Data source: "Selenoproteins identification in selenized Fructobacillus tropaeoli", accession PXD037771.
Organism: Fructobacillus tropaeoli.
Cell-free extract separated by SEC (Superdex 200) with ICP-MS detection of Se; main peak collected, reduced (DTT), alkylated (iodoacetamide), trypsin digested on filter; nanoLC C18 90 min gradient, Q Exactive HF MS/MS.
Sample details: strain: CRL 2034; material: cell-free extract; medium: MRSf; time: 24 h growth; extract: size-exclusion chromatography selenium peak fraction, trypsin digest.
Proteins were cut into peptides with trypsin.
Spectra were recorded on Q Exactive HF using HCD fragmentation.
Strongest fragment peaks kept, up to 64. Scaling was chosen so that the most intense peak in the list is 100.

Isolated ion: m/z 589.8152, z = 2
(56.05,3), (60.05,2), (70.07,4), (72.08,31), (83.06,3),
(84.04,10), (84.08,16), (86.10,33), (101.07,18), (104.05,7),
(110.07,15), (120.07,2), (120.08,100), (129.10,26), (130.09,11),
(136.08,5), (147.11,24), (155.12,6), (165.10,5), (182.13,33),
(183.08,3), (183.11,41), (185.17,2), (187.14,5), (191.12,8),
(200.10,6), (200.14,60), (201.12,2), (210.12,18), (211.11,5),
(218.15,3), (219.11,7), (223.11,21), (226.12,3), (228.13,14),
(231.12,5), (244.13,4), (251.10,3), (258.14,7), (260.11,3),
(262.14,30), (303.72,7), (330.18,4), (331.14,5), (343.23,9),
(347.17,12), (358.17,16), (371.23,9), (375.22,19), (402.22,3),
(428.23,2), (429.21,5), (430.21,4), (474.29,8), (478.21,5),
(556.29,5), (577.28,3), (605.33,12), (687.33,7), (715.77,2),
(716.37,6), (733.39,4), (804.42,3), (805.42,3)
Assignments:
120.08 → immonium F
200.14 → a2
86.10 → immonium L/I
72.08 → immonium V
262.14 → y2
129.10 → y1-H2O
147.11 → y1
375.22 → y3
210.12 → b2-H2O
101.07 → a1
84.08 → immonium K-NH3
358.17 → b3-NH3
228.13 → b2
347.17 → FAQ internal
605.33 → y5
130.09 → y1-NH3
84.04 → immonium Q-NH3
191.12 → FA-CO internal
474.29 → y4
687.33 → b6-H2O
104.05 → immonium M
219.11 → FA internal
200.10 → AQ internal
716.37 → y6-NH3
556.29 → b5-H2O
478.21 → FAQM internal
231.12 → MV internal
211.11 → b2-NH3
429.21 → b4-NH3
331.14 → AQM internal
430.21 → AQMV internal
244.13 → y2-H2O
733.39 → y6
260.11 → QM internal
428.23 → b4-H2O
Plausible peptides:
#1 QVFAQMVIDK (very high)
Monoisotopic mass: 1177.6165 Da
Precursor error: -0.6 ppm
Protein match: Foldase protein PrsA (prsA, A0ABM9MS24)
Protein positions: 54-63
Observed mass: 1177.616 Da
Order not fixed by the main ion series: Q1-V2, F3-A4